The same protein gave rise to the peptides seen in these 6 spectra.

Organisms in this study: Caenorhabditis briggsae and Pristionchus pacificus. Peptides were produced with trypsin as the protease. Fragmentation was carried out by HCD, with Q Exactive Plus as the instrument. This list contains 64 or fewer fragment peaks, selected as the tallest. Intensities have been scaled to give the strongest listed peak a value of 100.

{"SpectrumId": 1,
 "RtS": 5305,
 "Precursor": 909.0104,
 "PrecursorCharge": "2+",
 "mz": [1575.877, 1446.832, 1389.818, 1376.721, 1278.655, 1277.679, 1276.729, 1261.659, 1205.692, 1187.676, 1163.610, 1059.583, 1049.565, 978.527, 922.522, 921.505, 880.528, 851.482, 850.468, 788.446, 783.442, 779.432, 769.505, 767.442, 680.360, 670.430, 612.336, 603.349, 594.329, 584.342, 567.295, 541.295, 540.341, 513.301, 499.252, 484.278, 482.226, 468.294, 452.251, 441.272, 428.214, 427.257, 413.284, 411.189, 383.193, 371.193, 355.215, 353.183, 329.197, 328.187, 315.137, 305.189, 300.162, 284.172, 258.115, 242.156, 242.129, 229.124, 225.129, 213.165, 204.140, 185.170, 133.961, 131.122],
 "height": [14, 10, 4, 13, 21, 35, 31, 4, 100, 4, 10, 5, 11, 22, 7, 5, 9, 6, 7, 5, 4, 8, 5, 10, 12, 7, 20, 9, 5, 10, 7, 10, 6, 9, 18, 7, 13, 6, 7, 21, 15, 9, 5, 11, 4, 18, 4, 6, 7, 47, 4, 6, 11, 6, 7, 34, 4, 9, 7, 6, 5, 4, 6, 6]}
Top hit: IQEGLAPEVLGEILAHK
How sure: secure
Identified fragments:
1205.692	y11
1276.729	y12
612.336	b6
371.193	b3
428.214	b4
1575.877	y15
411.189	b4-NH3
541.295	b5
767.442	y7
1446.832	y14
584.342	a6
513.301	a5
880.528	y8
427.257	int EILA
603.349	y11^2
779.432	y15-H2O^2
468.294	y4
284.172	y2
353.183	b3-H2O
788.446	y15^2
594.329	b6-H2O
1187.676	y11-H2O
1389.818	y13

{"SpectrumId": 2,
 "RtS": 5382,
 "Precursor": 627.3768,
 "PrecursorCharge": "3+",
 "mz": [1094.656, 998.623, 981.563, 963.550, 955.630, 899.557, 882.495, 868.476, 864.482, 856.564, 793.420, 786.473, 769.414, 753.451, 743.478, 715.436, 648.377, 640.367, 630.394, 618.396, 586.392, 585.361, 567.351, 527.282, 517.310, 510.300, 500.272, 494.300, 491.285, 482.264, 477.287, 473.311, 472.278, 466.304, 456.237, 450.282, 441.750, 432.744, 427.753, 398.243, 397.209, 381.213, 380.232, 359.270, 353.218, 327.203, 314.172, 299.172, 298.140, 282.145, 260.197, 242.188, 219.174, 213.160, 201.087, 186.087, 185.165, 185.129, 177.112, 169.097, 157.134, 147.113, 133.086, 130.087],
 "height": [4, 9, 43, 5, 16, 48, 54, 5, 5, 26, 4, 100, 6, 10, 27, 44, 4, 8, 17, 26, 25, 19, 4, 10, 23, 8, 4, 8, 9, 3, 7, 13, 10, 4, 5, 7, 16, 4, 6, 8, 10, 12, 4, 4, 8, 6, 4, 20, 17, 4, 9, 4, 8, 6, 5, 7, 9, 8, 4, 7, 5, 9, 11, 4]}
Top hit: IKETLPAEVLAEINVLK
How sure: secure
Identified fragments:
786.473	y7
882.495	b8
899.557	y8
715.436	y6
981.563	b9
586.392	y5
585.361	b5
298.140	int PAE
441.750	b8^2
473.311	y4
753.451	b7
472.278	b4
397.209	int PAEV
260.197	y2
491.285	b9^2
998.623	y9
147.113	y1
185.165	int VL-CO
353.218	b3-H2O
185.129	int LA
169.097	int PA
450.282	y8^2
327.203	int INV
213.160	int VL
864.482	b8-H2O
157.134	int LA-CO
201.087	int AE
963.550	b9-H2O
242.188	b2
314.172	int LAE
567.351	b5-H2O
648.377	y12^2
130.087	y1-NH3
432.744	b8-H2O^2
177.112	b3-H2O^2
1094.656	b10
Probably mixed in: QGLVILLGTLAR (2+), giving b2 186.087, b3 299.172, b4 398.243, y5 517.310, y6 630.394, y7 743.478, y8 856.564, y9 955.630

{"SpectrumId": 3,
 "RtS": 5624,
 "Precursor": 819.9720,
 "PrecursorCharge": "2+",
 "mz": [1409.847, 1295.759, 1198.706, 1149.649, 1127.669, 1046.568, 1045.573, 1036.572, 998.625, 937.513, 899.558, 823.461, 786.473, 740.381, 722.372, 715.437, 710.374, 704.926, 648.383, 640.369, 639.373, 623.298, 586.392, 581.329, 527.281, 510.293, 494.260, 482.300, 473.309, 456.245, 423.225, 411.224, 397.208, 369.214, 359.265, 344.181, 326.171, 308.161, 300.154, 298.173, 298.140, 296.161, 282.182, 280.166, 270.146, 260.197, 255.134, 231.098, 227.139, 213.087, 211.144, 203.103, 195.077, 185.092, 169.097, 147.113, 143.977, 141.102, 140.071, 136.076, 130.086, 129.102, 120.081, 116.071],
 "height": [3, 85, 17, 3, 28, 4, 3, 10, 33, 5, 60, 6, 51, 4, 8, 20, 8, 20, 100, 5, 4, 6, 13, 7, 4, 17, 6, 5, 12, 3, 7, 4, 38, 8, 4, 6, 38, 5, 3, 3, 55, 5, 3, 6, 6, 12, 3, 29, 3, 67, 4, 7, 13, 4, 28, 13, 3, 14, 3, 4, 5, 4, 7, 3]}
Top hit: ETLPAEVLAEINVLK
How sure: secure
Identified fragments:
648.383	y12^2
1295.759	y12
213.087	b2-H2O
899.558	y8
298.140	int PAE
786.473	y7
326.171	b3-H2O
397.208	int PAEV
998.625	y9
231.098	b2
169.097	int PA
1127.669	y10
704.926	y13^2
715.437	y6
510.293	int PAEVL
1198.706	y11
141.102	int PA-CO
147.113	y1
586.392	y5
473.309	y4
260.197	y2
722.372	b7-H2O
203.103	a2
581.329	int PAEVLA
423.225	b4-H2O
623.298	b6-H2O
494.260	b5-H2O
344.181	b3
130.086	y1-NH3
639.373	y12-H2O^2
411.224	int LPAE
359.265	y3
129.102	y1-H2O
740.381	b7
211.144	int LP
300.154	int AEV
456.245	int EINV
282.182	int LPA

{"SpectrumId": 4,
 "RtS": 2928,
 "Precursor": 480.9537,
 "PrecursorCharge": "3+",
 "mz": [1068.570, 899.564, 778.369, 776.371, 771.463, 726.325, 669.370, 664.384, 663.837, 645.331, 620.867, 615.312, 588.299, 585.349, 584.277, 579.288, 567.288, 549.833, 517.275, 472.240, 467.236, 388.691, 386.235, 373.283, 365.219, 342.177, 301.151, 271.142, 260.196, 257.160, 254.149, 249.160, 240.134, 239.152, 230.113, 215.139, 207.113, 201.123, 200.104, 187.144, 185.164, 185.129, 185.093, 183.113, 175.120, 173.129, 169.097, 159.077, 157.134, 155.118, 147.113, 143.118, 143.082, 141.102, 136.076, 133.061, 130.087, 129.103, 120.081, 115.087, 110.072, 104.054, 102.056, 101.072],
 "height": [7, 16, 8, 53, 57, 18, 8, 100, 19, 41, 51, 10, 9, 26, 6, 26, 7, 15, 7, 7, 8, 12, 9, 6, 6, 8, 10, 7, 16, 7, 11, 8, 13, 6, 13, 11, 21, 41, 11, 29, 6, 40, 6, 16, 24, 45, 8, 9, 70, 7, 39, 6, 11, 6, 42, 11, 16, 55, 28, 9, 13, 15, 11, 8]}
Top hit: LSAAAQKPATEILK
How sure: secure
Identified fragments:
664.384	y13^2
771.463	y7
129.103	y1-H2O
620.867	y12^2
173.129	a2
201.123	b2
147.113	y1
187.144	y3^2
585.349	y11^2
130.087	y1-NH3
260.196	y2
899.564	y8
183.113	b2-H2O
549.833	y10^2
230.113	int SAA
102.056	immonium E
254.149	b3-H2O
301.151	int SAAA
386.235	y7^2
342.177	int AAAQ
101.072	immonium Q
271.142	int AAQ
1068.570	b11
373.283	y3

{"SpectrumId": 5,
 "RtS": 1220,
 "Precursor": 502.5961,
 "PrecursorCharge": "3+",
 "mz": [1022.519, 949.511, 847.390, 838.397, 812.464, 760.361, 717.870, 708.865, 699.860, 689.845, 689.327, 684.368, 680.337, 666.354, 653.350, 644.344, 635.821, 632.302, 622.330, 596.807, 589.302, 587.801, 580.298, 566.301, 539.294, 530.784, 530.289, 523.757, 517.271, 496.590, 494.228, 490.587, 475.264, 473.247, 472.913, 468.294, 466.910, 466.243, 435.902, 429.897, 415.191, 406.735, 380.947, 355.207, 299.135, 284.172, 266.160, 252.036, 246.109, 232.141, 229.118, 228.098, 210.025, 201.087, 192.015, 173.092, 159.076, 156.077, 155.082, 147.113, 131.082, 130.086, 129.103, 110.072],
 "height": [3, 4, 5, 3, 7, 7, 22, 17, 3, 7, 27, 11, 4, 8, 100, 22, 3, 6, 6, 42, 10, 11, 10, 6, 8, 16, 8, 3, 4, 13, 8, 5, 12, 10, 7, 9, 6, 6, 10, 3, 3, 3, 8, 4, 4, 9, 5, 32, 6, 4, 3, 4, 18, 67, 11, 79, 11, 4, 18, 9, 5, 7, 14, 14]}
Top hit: AEIDQHKTDLAHK
How sure: secure
Identified fragments:
653.350	y11^2
173.092	a2
201.087	b2
596.807	y10^2
644.344	y11-H2O^2
717.870	y12^2
708.865	y12-H2O^2
530.784	y9-NH3^2
129.103	y1-H2O
110.072	immonium H
496.590	precursor-H2O^3
475.264	y8^2
684.368	y6
587.801	y10-H2O^2
435.902	y11^3
284.172	y2
147.113	y1
468.294	y4
539.294	y9^2
530.289	y9-H2O^2
666.354	y6-H2O
812.464	y7
130.086	y1-NH3
266.160	y2-H2O
680.337	b12^2
355.207	y3
406.735	y7^2
229.118	int ID

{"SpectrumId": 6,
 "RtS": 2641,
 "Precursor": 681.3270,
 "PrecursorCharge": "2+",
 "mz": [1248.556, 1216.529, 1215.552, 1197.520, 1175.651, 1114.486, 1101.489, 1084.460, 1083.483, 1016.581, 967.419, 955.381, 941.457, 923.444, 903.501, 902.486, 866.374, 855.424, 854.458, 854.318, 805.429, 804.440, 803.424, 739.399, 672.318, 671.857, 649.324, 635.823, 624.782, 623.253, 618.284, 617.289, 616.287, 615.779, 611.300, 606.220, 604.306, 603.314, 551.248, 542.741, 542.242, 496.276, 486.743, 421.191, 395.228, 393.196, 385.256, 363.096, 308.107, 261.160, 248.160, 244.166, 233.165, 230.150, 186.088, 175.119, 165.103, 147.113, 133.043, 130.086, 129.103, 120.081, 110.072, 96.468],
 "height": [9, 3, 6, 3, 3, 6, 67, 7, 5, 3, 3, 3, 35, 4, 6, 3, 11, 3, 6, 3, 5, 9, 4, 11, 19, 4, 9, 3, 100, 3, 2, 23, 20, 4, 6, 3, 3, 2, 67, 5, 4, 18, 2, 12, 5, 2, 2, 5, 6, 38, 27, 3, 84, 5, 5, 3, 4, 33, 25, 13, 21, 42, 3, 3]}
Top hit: IFC[Carbamidomethyl]SDKDTFTK
How sure: secure
Identified fragments:
624.782	y10^2
233.165	a2
1101.489	y9
551.248	y9^2
120.081	immonium F
261.160	b2
941.457	y8
147.113	y1
248.160	y2
133.043	immonium C(cam)
129.103	y1-H2O
672.318	precursor-H2O^2
496.276	y4
130.086	y1-NH3
421.191	b3
866.374	b7
739.399	y6
1248.556	y10
1084.460	y9-NH3
1114.486	b9
611.300	y5
308.107	int FC[Carbamidomethyl]
1083.483	y9-H2O
542.741	y9-H2O^2 iso1
395.228	y3
363.096	int C[Carbamidomethyl]SD
230.150	y2-H2O
542.242	y9-H2O^2
923.444	y8-H2O
615.779	y10-H2O^2
1197.520	b10-H2O
967.419	b8
623.253	b5
393.196	a3

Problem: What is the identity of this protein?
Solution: Uncharacterized protein (WBGene00098367, A0A2A6C6W1, Pristionchus pacificus).